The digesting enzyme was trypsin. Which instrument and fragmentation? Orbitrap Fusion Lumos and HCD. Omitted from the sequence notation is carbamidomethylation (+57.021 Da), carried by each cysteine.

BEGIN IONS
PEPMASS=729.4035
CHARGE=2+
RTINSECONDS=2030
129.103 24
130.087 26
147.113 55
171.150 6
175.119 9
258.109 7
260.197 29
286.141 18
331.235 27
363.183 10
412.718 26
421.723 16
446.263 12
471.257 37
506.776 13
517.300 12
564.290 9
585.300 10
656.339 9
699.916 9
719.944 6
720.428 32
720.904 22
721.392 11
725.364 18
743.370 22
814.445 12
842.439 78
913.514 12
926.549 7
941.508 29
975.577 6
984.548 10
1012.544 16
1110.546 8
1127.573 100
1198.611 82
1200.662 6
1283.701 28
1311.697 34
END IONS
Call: RGEIEASVVADAIK - 0.99
Modifications: none
Molecular formula: C62H108N18O22
Calculated monoisotopic mass: 1456.7886 Da
Explained intensity: 87%
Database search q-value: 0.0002
Annotation: 147.11 is y1 +K, 260.20 is y2 +I, 331.24 is y3 +A, 446.26 is y4 +D, 517.30 is y5 +A, 585.30 is b5, 656.34 is b6 +A, 743.37 is b7 +S, 842.44 is b8 +V, 421.72 is b8²⁺, 941.51 is b9 +V, 471.26 is b9²⁺, 1012.54 is b10 +A, 506.78 is b10²⁺, 1127.57 is b11 +D, 564.29 is b11²⁺, 1198.61 is b12 +A, 1311.70 is b13 +I, 129.10 is y1-H2O, 130.09 is y1-NH3, 984.55 is y10-H2O, 725.36 is b7-H2O, 363.18 is b7-H2O²⁺, 412.72 is b8-H2O²⁺, 1110.55 is b11-NH3, 814.45 is a8, 913.51 is a9, 1283.70 is a13, 258.11 is internal ADA, 286.14 is internal VAD